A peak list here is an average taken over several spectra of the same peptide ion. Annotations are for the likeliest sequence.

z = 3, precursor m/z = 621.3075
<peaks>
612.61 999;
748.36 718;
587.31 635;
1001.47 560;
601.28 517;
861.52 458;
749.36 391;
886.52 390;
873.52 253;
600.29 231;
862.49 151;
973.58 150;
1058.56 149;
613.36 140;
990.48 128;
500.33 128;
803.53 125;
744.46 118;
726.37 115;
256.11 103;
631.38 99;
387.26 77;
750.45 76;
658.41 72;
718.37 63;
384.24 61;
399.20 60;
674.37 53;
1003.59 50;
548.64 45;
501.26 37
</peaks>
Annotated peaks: 601.28 = y5, 748.36 = y6, 861.52 = y7, 600.29 = b5, 744.46 = b7, 873.52 = b8, 1001.47 = b9, 631.38 = b11(2+), 726.37 = b7-H2O, 548.64 = b10-H2O(2+), 749.36 = y6 iso1, 862.49 = y7 iso1
Assignment: RDNLTGSEQIFYSGFK
Probability correct: 0.90
Backbone bonds with an ion: 6 of 15
Protein's organism: Escherichia coli
Order not fixed by the main ion series: R1-T5, G6-S7, Y12-K16

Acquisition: Species sampled: Escherichia coli. Fragmentation by HCD. Fragment tolerance: 0.5 m/z.